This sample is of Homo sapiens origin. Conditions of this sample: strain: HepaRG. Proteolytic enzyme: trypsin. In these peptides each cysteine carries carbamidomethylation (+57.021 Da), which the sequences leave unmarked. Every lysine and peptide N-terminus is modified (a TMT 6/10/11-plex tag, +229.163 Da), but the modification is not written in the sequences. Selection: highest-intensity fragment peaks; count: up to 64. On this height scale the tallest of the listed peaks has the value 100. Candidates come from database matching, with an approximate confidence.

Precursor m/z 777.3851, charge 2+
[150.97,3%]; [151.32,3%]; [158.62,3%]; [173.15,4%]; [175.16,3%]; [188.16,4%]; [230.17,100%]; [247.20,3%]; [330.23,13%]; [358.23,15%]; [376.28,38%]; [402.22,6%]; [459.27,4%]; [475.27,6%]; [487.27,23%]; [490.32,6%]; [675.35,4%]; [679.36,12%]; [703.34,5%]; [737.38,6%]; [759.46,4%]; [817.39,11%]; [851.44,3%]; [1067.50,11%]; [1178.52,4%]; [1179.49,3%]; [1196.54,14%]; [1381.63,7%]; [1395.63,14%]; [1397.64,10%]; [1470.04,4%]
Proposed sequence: QESENSCNK, 99%
Modifications: only the fixed ones; Formula: C56[13C]8H106N16[15N]2O24S; Calculated mass: 1552.7557 Da; Explained intensity: 74%; Bonds covered: 6 of 8; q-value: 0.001; Source protein: Protein PRRC2C (PRRC2C, Q9Y520); Location: 614-622; Taxon: Homo sapiens
Peak annotations:
230.17 → whole tag
330.23 → a1
358.23 → b1
376.28 → y1
459.27 → a2
487.27 → b2
490.32 → y2
675.35 → a4
703.34 → b4
737.38 → y4
817.39 → b5
851.44 → y5
1067.50 → y7
1178.52 → b8
1196.54 → y8